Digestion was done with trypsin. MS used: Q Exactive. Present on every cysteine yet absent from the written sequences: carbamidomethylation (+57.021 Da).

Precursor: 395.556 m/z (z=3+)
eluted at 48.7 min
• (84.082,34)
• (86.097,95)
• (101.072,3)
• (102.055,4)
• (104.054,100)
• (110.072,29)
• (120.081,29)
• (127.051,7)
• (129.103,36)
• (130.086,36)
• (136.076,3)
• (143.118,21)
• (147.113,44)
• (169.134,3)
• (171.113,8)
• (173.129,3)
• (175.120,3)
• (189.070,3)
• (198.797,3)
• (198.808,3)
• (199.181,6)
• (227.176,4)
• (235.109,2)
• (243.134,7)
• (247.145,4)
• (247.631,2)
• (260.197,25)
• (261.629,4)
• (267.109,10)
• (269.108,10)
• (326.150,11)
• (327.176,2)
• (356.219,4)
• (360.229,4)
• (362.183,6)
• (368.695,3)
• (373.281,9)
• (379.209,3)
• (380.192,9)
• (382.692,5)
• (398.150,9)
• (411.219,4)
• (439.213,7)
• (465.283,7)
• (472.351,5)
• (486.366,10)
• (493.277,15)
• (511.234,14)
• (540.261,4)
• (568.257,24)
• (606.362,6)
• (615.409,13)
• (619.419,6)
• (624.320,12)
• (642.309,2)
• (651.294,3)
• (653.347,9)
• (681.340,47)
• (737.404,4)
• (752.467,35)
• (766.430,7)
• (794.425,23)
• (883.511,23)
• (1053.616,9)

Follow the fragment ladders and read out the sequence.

The neutral mass is 1183.646 Da for the 3+ precursor at m/z 395.556.

Take water plus a proton (19.018) as the start and read the y series from the C-terminus:
y1 147.113: +128.095 = K
y2 260.197: +113.084 = L/I
y3 373.281: +113.084 = L/I
y4 486.366: +113.085 = L/I
y5 615.409: +129.043 = E
y6 752.467: +137.058 = H
y7 883.511: +131.044 = M
y9 1053.616: +170.105 = a gap that could be A + V, or G + L/I
What is left from the last y ion to MH+: 131.04 = M

These singly charged ions give only part of the sequence: M<gap 170.105>MHELLLK. L = Leu or Ile.

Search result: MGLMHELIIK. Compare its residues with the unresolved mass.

170.105: GL, 170.106 by calculation
Peptide mass: 1183.646 Da (calculated).

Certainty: very high
Matched peaks:
* 84.082 = K-NH3 immonium
* 86.097 = L/I immonium
* 102.055 = E immonium
* 104.054 = M immonium
* 110.072 = H immonium
* 129.103 = y1-H2O+
* 130.086 = y1-NH3+
* 143.118 = internal GL-CO
* 147.113 = y1+
* 171.113 = internal GL
* 189.070 = b2+
* 199.181 = internal LI-CO
* 227.176 = internal LI
* 243.134 = internal EL
* 260.197 = y2+
* 267.109 = internal HE
* 269.108 = internal MH
* 356.219 = internal ELI
* 362.183 = internal HEL-H2O
* 373.281 = y3+
* 380.192 = internal HEL
* 398.150 = internal MHE
* 439.213 = internal GLMH
* 486.366 = y4+
* 493.277 = internal HELI
* 511.234 = internal LMHE
* 615.409 = y5+
* 752.467 = y6+
* 883.511 = y7+
* 1053.616 = y9+